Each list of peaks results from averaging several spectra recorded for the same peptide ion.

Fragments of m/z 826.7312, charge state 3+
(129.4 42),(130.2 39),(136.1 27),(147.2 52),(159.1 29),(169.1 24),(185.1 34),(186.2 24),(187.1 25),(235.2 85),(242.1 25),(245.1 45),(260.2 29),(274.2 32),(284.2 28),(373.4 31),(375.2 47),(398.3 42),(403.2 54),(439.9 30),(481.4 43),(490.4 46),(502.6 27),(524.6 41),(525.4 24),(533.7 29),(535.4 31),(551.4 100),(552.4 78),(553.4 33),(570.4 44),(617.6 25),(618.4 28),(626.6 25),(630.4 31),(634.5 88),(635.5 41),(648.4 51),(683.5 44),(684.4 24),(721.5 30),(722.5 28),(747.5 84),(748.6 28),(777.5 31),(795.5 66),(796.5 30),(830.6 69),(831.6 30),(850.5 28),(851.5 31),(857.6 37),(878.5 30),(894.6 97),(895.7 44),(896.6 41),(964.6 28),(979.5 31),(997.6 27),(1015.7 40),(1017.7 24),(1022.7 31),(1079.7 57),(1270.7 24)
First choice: HPWNLM[Oxidation]TTSADEGQFLNM[Oxidation]LIK
Chance of being right: 0.98
Other candidates: -
Modified residues: oxidation on M6 and oxidation on M18
Formula: C109H168N28O34S2
Monoisotopic mass: 2477.1719 Da
Share of listed intensity explained: 42%
Cleavages seen: 14 of 20
Fragment matches: {"147.2": "y1", "159.1": "immonium W", "187.1": "y3^2+", "235.2": "b2", "260.2": "y2", "373.4": "y3", "398.3": "b6^2+", "403.2": "b3-18", "535.4": "b4", "630.4": "b5-18", "634.5": "y5", "635.5": "y5 isotope", "648.4": "b5", "747.5": "y6", "748.6": "y6 isotope", "795.5": "b6", "796.5": "b6 isotope", "894.6": "y7", "895.7": "y7 isotope", "997.6": "b8", "1022.7": "y8", "1079.7": "y9", "1270.7": "b11"}

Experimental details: The material is from Zea mays. The technique used to fragment the peptides was HCD. Fragment tolerance: 0.5 m/z.